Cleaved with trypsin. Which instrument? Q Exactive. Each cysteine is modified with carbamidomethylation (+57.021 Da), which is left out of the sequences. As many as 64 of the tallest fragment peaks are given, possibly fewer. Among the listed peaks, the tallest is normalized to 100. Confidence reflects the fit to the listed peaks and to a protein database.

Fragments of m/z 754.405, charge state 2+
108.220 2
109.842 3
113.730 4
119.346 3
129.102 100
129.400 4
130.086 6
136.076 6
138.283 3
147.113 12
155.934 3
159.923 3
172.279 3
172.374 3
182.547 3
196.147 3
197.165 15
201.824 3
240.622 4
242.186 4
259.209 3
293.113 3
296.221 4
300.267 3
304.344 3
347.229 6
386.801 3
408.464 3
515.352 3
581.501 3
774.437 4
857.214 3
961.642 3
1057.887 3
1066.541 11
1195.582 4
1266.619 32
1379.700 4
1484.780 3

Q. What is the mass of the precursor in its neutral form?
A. 1506.795 Da [(m/z − 1.00728) × 2].

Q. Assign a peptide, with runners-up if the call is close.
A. KIAEYEAQIDSLK - 99%

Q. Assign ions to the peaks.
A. y1-18 (129.102); y1-17 (130.086); Y immonium (136.076); y1 (147.113); b2 (242.186); y3 (347.229); y7 (774.437); y9 (1066.541); y10 (1195.582); y11 (1266.619); y12 (1379.700)

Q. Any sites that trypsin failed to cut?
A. Missed cleavages: 1; C-terminal to K1.

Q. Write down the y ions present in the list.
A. y1, y3, y7, y9, y10, y11 and y12.

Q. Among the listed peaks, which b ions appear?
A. b2.

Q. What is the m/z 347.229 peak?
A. Ion: y3. m/z: 347.229. Corresponds to the last 3 residues (SLK), charge 1+.